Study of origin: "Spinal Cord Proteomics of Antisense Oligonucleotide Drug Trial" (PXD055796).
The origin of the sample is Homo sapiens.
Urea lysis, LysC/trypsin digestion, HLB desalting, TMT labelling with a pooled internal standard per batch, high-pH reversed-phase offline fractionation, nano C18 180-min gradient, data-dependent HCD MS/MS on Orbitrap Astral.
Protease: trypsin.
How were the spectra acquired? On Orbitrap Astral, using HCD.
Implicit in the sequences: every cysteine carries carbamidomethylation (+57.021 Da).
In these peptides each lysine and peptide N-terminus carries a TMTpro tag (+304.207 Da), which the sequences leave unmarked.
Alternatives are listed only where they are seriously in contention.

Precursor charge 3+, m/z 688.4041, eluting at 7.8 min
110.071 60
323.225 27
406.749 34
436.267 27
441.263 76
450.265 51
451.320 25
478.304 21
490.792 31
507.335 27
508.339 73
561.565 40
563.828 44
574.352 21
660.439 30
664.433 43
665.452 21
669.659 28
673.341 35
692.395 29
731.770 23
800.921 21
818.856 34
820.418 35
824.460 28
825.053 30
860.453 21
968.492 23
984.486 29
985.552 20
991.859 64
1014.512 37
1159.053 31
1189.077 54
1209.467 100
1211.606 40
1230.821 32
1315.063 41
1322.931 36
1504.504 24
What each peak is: 451.32 y(1), 508.34 y(2), 664.43 y(4), 824.46 y(5), 406.75 b(5) 2+, 450.27 b(6) 2+, 563.83 b(8) 2+, 441.26 b(6)-H2O 2+, 490.79 b(7)-H2O 2+, 110.07 immonium H
Sequence: HLSLGSVQLCGVGK
Reliability: 0.99
Modified residues: only the fixed ones
Formula: C78[13C]14H157N21[15N]4O25S
Monoisotopic mass: 2062.1854 Da
Mass error: +2.4 ppm
Share of listed intensity explained: 32%
Cleavages seen: 7 of 13
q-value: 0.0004
Species: Homo sapiens
Measured neutral mass: 2062.190 Da
Residues the ladder does not order: H1-G5, V7-Q8, G11-V12